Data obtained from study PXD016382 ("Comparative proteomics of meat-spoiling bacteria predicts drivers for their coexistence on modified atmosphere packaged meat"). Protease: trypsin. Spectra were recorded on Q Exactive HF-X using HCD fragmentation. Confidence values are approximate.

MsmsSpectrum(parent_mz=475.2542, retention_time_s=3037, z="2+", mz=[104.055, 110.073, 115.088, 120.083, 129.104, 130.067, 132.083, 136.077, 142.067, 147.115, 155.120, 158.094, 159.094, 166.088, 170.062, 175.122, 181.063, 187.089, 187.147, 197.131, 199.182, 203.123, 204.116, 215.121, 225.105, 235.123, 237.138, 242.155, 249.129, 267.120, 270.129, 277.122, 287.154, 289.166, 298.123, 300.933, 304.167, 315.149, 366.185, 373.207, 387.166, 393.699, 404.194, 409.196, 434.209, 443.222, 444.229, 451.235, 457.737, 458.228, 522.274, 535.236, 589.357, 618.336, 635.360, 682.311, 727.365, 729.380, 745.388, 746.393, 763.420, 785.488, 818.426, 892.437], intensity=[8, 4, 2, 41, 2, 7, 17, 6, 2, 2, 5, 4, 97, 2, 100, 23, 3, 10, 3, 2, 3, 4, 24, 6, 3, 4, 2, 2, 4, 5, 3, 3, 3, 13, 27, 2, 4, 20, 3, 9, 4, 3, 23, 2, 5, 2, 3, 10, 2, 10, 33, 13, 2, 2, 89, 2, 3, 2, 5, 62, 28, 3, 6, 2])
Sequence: WQLAFER (secure)
Mods: none
Formula: C45H64N12O11
Monoisotopic mass: 948.4818 Da
Matched intensity: 58%
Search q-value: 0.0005
Protein's organism: Brochothrix thermosphacta
Residues whose order the peaks leave open: none
Fragment annotation:
y1 175.122
y2 304.167
y3 451.235
y4 522.274
y5 635.360
y6 763.420
b2 315.149
y1-NH3 158.094
y3-NH3 434.209
y5-NH3 618.336
y6-NH3 746.393
y6-H2O++ 373.207
b2-NH3 298.123
a2 287.154
int QL 242.155
int FE-CO 249.129
int FE 277.122
Imm-F 120.083
Imm-W 159.094